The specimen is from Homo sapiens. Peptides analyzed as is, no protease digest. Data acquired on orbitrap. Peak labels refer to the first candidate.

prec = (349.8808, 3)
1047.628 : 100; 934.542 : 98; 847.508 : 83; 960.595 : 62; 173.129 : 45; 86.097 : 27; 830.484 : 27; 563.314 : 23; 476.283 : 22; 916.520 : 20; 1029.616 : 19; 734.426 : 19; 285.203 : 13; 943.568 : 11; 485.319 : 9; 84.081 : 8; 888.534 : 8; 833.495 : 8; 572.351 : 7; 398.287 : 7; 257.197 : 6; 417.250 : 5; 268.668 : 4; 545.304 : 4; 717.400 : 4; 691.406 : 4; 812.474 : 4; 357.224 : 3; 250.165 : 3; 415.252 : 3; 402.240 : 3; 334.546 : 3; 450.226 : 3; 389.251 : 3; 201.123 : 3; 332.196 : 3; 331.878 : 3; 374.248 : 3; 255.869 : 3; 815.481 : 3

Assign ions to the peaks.
389.251 is y(3)+ +RTL; 476.283 is y(4)+ +S; 563.314 is y(5)+ +S; 691.406 is y(6)+ +K; 847.508 is y(7)+ +R; 960.595 is y(8)+ +I; 201.123 is b(2)+ +SI; 357.224 is b(3)+ +R; 485.319 is b(4)+ +K; 572.351 is b(5)+ +S; 815.481 is b(7)+ +SR; 545.304 is y(5)-H2O+; 830.484 is y(7)-NH3+; 415.252 is y(7)-H2O++; 943.568 is y(8)-NH3+; 173.129 is a(2)+; 1047.628 is precursor+; 285.203 is int(RK); 398.287 is int(IRK); 84.081 is imm. K-NH3; 86.097 is imm. L/I

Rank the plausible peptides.
#1 SIRKSSRTL | 99%

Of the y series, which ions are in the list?
y3, y4, y5, y6, y7 and y8.